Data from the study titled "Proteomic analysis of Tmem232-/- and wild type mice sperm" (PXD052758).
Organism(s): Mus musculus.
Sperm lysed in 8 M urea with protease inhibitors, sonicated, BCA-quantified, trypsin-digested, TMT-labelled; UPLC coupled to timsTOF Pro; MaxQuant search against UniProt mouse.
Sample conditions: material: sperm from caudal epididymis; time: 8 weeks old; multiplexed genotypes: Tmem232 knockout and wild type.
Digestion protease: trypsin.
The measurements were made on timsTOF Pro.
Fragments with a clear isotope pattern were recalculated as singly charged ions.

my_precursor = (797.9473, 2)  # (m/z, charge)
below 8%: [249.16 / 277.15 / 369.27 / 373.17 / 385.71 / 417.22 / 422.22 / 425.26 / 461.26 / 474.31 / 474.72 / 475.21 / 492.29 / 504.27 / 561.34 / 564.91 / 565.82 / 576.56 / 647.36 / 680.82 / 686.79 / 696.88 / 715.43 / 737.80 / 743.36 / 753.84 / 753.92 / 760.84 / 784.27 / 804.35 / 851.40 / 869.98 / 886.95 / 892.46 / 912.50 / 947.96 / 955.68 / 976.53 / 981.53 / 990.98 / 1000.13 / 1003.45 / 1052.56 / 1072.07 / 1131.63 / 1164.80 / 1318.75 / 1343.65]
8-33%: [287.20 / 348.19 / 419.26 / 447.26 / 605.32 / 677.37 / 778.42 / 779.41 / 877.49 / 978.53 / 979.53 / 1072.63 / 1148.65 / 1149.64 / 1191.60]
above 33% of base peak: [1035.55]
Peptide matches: {"YLAVLGTVTFLAGNR": "99%"}
PTMs: none | Molecular formula: C74H119N19O20 | Theoretical neutral mass: 1593.8879 Da | Error: -4.9 ppm | Backbone bonds with an ion: 9 of 14 | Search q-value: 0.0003 | Organism: Mus musculus | Stretches of unproven order: Y1-L2, F10-L11, A12-R15
Peak annotations: {"249.16": "a2", "348.19": "b3", "417.22": "y4", "447.26": "b4", "565.82": "y11-H2O++", "677.37": "y6", "778.42": "y7", "877.49": "y8", "978.53": "y9", "1035.55": "y10", "1131.63": "y11-NH3", "1148.65": "y11", "1318.75": "y13"}